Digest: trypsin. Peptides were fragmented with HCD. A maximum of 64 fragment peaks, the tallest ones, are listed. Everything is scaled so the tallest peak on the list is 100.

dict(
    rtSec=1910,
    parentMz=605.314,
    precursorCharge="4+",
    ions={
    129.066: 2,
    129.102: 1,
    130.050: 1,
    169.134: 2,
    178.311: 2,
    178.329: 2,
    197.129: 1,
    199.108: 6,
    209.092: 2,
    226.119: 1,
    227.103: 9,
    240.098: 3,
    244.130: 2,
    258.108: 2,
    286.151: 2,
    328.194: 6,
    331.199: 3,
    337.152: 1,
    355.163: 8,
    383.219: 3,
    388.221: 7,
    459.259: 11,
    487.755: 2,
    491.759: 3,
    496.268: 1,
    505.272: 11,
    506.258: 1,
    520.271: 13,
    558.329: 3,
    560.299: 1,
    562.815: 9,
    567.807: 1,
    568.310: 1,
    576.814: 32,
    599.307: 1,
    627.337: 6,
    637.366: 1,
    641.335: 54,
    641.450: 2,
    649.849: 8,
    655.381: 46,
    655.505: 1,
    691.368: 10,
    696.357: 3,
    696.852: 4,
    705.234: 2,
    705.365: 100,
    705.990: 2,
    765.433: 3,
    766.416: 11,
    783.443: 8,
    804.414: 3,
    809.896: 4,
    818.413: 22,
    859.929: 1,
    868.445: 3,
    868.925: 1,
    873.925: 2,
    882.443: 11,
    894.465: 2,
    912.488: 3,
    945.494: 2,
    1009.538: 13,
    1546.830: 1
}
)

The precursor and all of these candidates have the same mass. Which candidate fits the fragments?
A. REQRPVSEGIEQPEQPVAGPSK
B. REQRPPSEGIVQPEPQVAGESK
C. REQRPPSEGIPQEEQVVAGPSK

A. The number of matched b and y ions is 18 for A, 2 for B and 6 for C.

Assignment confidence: secure, 99%
Labelled peaks:
- 129.066: int AG
- 129.102: y1-18
- 169.134: int PV-28
- 197.129: int PV
- 199.108: int PE-28
- 209.092: int PE-18
- 226.119: int QP
- 227.103: int PE
- 240.098: int EQ-18
- 258.108: int EQ
- 286.151: b2
- 328.194: y7^2+
- 331.199: y3
- 337.152: int EQP-18
- 355.163: int EQP
- 383.219: y8-18^2+
- 388.221: y4
- 459.259: y5
- 491.759: b8^2+
- 496.268: y10-18^2+
- 505.272: y10^2+
- 520.271: b9^2+
- 558.329: y6
- 560.299: y11-18^2+
- 567.807: b10-18^2+
- 568.310: b10-18^2+ iso1
- 576.814: b10^2+
- 637.366: y7-18
- 641.335: b11^2+
- 655.381: y7
- 696.357: b12-18^2+
- 696.852: b12-17^2+
- 705.365: b12^2+
- 765.433: y8-18
- 766.416: y8-17
- 783.443: y8
- 809.896: b14-17^2+
- 818.413: b14^2+
- 873.925: b15-17^2+
- 882.443: b15^2+
- 912.488: y9
- 1009.538: y10